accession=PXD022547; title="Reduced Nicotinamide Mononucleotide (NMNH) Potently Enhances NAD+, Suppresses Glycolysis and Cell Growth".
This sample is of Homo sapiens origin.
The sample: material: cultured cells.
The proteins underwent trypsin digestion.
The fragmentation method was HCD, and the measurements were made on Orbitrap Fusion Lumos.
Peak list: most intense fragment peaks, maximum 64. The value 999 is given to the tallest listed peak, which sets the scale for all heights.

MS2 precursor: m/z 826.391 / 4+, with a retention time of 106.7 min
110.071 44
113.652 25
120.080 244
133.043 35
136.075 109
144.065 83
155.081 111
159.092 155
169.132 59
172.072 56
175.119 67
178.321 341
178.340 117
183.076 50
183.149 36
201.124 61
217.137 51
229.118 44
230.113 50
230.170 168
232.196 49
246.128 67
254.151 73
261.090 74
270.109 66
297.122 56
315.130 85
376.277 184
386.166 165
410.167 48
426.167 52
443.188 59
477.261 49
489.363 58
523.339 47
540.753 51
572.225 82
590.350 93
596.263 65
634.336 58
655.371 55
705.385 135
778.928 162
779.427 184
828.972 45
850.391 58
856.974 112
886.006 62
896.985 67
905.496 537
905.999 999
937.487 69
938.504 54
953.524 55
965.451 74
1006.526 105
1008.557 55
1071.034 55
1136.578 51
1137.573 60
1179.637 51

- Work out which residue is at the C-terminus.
  Arginine [R].

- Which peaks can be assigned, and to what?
  175.119 y1 +R; 596.263 y5; 953.524 y6 +K[TMT6plex]; 477.261 y6++; 590.350 y8++ +LI; 705.385 y10++ +TE; 778.928 y11++ +F; 856.974 y13++ +GV; 905.496 y14++ +P; 1006.526 y16++ +SD; 1071.034 y17++ +E; 1136.578 y18++ +M; 144.065 b1 +[Acetyl]-T; 315.130 b3 +GN; 386.166 b4 +A; 443.188 b5 +G; 572.225 b6 +E; 896.985 y14-NH3++; 183.076 b2-H2O; 297.122 b3-H2O; 426.167 b5-NH3; 155.081 PG internal; 172.072 GN internal; 254.151 PGV internal; 261.090 ME internal; 270.109 DPG internal; 120.080 imm(F); 133.043 imm(C(cam)); 159.092 imm(W); 230.170 whole tag; 779.427 y11++ isotope; 905.999 y14++ isotope

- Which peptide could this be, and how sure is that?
  [Acetyl]-TGNAGEWC[Carbamidomethyl]LMESDPGVFTELIK[TMT6plex]GFGC[Carbamidomethyl]R, probability 99%

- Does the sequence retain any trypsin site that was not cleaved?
  Cleavage did not occur after K22; the total is 1.

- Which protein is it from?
  Ubiquitin carboxyl-terminal hydrolase isozyme L5 (UCHL5, Q9Y5K5), residues 2 to 28.

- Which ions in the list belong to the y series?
  y1, y5, y6, y8, y10, y11, y13, y14, y16, y17 and y18.

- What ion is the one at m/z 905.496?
  The ion observed at m/z 905.496 is y14++. It represents the last 14 residues (PGVFTELIKGFGCR), charge 2+.